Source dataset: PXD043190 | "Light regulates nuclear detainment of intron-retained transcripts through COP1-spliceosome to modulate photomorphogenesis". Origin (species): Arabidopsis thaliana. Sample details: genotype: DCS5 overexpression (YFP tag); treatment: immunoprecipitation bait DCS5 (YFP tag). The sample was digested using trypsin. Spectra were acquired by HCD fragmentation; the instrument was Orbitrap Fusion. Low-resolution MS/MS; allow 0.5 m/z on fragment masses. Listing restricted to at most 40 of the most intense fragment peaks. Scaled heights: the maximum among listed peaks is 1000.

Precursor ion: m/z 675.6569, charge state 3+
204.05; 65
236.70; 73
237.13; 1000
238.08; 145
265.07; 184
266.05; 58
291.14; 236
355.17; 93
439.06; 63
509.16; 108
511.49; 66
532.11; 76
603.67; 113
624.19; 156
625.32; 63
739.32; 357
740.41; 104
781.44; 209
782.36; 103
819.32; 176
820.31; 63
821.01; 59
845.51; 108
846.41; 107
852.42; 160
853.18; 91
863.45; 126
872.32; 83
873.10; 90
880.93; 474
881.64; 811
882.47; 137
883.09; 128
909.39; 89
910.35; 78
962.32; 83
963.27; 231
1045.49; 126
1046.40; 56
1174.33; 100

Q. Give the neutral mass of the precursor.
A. The neutral mass is 2023.949 Da, from (m/z − 1.00728) × 3.

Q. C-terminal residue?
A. K = lysine.

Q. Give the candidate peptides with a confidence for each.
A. {"TYAERPTPEQIDDAFSGK": "confident, 99%"}

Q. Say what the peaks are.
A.
204.05	y2
237.13	a2
265.07	b2
291.14	y3
509.16	y5
603.67	y11++
624.19	y6
625.32	y6 isotope
739.32	y7
740.41	y7 isotope
819.32	b7
820.31	b7 isotope
845.51	y15++
852.42	y8
880.93	y16++
962.32	y17++
1045.49	b9
1046.40	b9 isotope